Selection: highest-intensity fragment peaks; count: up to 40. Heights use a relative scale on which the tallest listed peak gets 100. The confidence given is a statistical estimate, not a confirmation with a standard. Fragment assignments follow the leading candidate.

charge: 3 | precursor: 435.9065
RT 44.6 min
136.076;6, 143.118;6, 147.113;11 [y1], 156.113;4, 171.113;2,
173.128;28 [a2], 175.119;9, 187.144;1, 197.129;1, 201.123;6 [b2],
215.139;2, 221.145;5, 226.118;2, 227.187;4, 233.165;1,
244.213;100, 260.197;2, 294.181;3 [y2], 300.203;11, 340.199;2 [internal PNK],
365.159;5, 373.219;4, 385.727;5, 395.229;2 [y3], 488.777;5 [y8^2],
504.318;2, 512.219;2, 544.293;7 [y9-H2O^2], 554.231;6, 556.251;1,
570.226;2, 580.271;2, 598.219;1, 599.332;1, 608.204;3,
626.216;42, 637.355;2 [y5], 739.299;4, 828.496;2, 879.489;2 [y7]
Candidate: SIEPNKEITFK
Estimated probability: 99%
Other possibilities: nothing close
Modifications: none | Molecular formula: C59H96N14O19 | Calculated mass: 1304.6976 Da | Precursor mass error: +0.0 ppm | Cleavages seen: 7 of 10 | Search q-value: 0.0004 | Measured neutral mass: 1304.698 Da

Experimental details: The sample analysed here came from Entamoeba histolytica HM-1:IMSS. The sample: strain: HM-1:IMSS; material: trophozoites; genotype: empty vector (pEhEx-HA mock); treatment: DSP crosslinking; medium: BIS medium; extract: anti-HA co-immunoprecipitation eluate. Protease used: trypsin. The mass spectrometer was Orbitrap Fusion Lumos.